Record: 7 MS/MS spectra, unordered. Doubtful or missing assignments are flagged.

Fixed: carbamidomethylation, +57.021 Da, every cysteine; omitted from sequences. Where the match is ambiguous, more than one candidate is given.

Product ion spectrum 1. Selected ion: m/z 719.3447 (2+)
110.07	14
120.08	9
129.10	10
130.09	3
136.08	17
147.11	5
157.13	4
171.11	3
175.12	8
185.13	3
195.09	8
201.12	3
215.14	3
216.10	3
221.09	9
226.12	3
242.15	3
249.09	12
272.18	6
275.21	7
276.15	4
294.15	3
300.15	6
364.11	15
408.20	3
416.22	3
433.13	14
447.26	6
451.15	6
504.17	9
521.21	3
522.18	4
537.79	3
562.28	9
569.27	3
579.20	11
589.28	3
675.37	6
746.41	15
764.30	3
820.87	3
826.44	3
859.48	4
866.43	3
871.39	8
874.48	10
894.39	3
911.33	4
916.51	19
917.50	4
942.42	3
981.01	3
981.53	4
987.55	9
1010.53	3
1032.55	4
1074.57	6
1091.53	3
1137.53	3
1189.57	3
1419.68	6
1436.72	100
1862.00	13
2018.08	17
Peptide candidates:
1) (+27.99)-GYDSAGLAIDGDKK [90%]
Mods: formylation on the N-terminus
Monoisotopic mass: 1436.6783 Da
Intensity explained: 42%
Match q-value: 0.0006
Peaks accounted for: 129.10 -> y1-H2O; 130.09 -> y1-NH3; 136.08 -> imm. Y; 147.11 -> y1; 216.10 -> SAG internal; 221.09 -> a2; 242.15 -> AGL internal; 249.09 -> b2; 275.21 -> y2; 300.15 -> AID internal; 364.11 -> b3; 433.13 -> b4-H2O; 447.26 -> y4; 451.15 -> b4; 504.17 -> b5-H2O; 522.18 -> b5; 537.79 -> y11^2+; 562.28 -> y5; 579.20 -> b6; 675.37 -> y6; 746.41 -> y7; 859.48 -> y8; 916.51 -> y9; 987.55 -> y10; 1074.57 -> y11

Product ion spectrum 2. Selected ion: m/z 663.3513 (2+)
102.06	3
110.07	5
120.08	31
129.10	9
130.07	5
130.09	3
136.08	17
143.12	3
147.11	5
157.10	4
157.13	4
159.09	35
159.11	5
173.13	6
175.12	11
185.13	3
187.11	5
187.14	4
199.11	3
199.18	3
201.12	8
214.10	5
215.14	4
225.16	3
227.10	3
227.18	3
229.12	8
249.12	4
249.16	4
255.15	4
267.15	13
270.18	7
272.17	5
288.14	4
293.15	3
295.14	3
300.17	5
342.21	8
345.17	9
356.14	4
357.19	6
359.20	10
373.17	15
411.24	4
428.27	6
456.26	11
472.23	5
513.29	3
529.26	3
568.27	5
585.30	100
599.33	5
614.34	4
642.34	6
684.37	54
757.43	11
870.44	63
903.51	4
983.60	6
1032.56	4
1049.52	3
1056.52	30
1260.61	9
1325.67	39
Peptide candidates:
1) VGIWWVPESPR [99%]
Mods: none
Monoisotopic mass: 1324.6928 Da
Intensity explained: 61%
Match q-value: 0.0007
Peaks accounted for: 102.06 -> imm. E; 129.10 -> a2; 157.10 -> b2; 159.09 -> imm. W; 175.12 -> y1; 199.11 -> PE-CO internal; 227.10 -> PE internal; 255.15 -> y2-NH3; 270.18 -> b3; 272.17 -> y2; 293.15 -> y5^2+; 300.17 -> IW internal; 345.17 -> WW-CO internal; 357.19 -> GIW internal; 359.20 -> y3; 373.17 -> WW internal; 428.27 -> a4; 456.26 -> b4; 472.23 -> WWV internal; 568.27 -> y5-NH3; 585.30 -> y5; 614.34 -> a5; 642.34 -> b5; 684.37 -> y6; 870.44 -> y7; 1056.52 -> y8

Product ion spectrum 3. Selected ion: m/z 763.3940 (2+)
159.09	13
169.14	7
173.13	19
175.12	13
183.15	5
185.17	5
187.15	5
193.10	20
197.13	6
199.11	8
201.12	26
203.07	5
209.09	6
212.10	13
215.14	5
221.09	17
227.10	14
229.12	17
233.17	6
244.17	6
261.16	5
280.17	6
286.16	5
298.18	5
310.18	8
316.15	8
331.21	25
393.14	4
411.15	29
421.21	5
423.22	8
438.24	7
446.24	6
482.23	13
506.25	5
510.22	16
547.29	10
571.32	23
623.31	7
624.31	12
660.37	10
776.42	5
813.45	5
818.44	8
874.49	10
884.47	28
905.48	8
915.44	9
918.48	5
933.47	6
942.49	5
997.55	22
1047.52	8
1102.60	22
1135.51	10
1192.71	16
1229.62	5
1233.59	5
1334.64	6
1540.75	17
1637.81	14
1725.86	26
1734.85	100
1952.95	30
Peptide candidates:
1) EPSDVILFWQYK as its M+1 isotope [99%]
Mods: none
Monoisotopic mass: 1523.7660 Da
Intensity explained: 22%
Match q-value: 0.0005
Peaks accounted for: 159.09 -> imm. W; 199.11 -> a2; 209.09 -> b2-H2O; 227.10 -> b2; 310.18 -> y2; 411.15 -> b4-H2O; 421.21 -> y3-NH3; 438.24 -> y3; 510.22 -> b5-H2O; 623.31 -> b6-H2O; 624.31 -> y4; 884.47 -> y6; 997.55 -> y7

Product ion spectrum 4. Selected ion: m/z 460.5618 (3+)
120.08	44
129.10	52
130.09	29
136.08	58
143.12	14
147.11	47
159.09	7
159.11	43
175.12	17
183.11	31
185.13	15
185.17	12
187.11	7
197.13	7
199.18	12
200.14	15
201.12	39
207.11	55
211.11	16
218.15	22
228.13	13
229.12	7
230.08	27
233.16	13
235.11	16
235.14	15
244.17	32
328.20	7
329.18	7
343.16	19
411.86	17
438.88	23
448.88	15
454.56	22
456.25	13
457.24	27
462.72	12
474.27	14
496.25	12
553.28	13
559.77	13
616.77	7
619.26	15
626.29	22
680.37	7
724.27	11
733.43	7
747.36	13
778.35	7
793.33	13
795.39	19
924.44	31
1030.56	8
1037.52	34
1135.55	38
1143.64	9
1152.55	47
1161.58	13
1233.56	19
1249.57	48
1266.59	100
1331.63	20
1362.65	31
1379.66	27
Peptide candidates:
1) LNDLEDALQQAK with a sodium ion in place of a proton (+21.982 Da) (unlocalised) [90%]
Peaks accounted for: 129.10 -> y1-H2O; 130.09 -> y1-NH3; 147.11 -> y1; 185.13 -> AL internal; 200.14 -> a2; 201.12 -> y2-NH3; 211.11 -> b2-NH3; 218.15 -> y2; 228.13 -> b2; 229.12 -> DL internal; 230.08 -> ND internal; 328.20 -> y3-H2O; 329.18 -> y3-NH3; 343.16 -> b3; 454.56 -> parent-H2O^3+; 456.25 -> y4-H2O; 457.24 -> y4-NH3; 462.72 -> y8^2+; 474.27 -> y4; 793.33 -> b7; 795.39 -> y7; 924.44 -> y8; 1037.52 -> y9; 1152.55 -> y10; 1249.57 -> y11-NH3; 1266.59 -> y11

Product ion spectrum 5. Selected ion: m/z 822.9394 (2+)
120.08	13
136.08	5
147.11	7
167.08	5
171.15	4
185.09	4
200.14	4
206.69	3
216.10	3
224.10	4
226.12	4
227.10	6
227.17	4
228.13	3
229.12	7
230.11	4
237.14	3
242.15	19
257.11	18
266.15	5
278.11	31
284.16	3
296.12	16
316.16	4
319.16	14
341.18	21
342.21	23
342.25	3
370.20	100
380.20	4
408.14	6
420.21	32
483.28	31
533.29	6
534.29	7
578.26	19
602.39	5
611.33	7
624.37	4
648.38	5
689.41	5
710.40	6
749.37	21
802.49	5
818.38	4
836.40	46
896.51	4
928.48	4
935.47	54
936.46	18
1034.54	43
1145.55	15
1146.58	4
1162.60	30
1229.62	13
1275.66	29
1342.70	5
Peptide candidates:
1) (+27.99)-DIILQVVSSEITGDK [85%]
2) something else [15%]
Mods: formylation on the N-terminus
Monoisotopic mass: 1643.8618 Da
Intensity explained: 66%
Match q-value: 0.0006
Peaks accounted for: 147.11 -> y1; 200.14 -> QV-CO internal; 227.17 -> II internal; 228.13 -> QV internal; 229.12 -> a2; 242.15 -> LQ internal; 257.11 -> b2; 319.16 -> y3; 342.21 -> a3; 370.20 -> b3; 420.21 -> y4; 483.28 -> b4; 533.29 -> y5; 611.33 -> b5; 710.40 -> b6; 749.37 -> y7; 818.38 -> y8-H2O; 836.40 -> y8; 896.51 -> b8; 935.47 -> y9; 1034.54 -> y10; 1162.60 -> y11; 1275.66 -> y12

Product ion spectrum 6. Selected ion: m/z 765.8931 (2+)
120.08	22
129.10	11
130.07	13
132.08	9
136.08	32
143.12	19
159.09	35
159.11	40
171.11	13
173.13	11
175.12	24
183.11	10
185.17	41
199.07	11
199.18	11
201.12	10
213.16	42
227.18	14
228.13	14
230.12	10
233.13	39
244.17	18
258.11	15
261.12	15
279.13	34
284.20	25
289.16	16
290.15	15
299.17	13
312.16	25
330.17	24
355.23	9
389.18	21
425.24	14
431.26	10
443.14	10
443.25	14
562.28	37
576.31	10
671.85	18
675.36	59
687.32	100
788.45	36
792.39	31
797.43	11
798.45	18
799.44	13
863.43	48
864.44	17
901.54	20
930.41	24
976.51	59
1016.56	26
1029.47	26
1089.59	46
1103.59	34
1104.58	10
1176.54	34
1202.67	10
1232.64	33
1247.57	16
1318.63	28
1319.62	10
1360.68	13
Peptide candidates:
1) AVQESDLIICLGGR [90%]
Mods: only the fixed ones
Monoisotopic mass: 1529.7872 Da
Intensity explained: 25%
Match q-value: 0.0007
Peaks accounted for: 143.12 -> a2; 171.11 -> b2; 175.12 -> y1; 228.13 -> LGG internal; 289.16 -> y3; 299.17 -> b3; 562.28 -> y5; 671.85 -> y12-H2O^2+; 675.36 -> y6; 788.45 -> y7; 901.54 -> y8; 1016.56 -> y9; 1103.59 -> y10; 1232.64 -> y11; 1360.68 -> y12

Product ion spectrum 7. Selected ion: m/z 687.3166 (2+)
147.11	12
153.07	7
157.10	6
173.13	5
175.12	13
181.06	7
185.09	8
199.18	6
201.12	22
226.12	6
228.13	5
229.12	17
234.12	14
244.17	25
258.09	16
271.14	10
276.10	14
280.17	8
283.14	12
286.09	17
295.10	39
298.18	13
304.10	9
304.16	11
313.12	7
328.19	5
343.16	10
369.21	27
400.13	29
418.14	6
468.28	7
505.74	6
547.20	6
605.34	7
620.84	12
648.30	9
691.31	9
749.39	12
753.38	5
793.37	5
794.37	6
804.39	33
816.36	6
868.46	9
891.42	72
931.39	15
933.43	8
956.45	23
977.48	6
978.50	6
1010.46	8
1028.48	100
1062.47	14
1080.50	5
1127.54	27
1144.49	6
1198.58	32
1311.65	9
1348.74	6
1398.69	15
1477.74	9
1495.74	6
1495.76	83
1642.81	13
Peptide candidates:
1) VENVDYM(+15.99)FDPK as its M+1 isotope [65%]
2) something else [35%]
Peaks accounted for: 147.11 -> y1; 201.12 -> a2; 229.12 -> b2; 244.17 -> y2; 343.16 -> b3; 816.36 -> y6; 931.39 -> y7; 1080.50 -> y9-CH4SO; 1144.49 -> y9

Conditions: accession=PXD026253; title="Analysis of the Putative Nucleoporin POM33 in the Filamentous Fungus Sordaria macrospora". Biological source: Sordaria macrospora. The study asks which proteins interact with the putative nucleoporin POM33 in Sordaria macrospora, and whether it anchors the STRIPAK complex. TagRFP-T pulldowns from a POM33-TagRFP-T complemented deletion strain were compared with a free TagRFP-T control strain, with three biological replicates in two independent experiments, followed by label-free quantification. Digestion was done with trypsin. The instrument in this experiment was Q Exactive HF. The peak lists were processed by MaxQuant, which moves fragments of known charge to their 1+ m/z.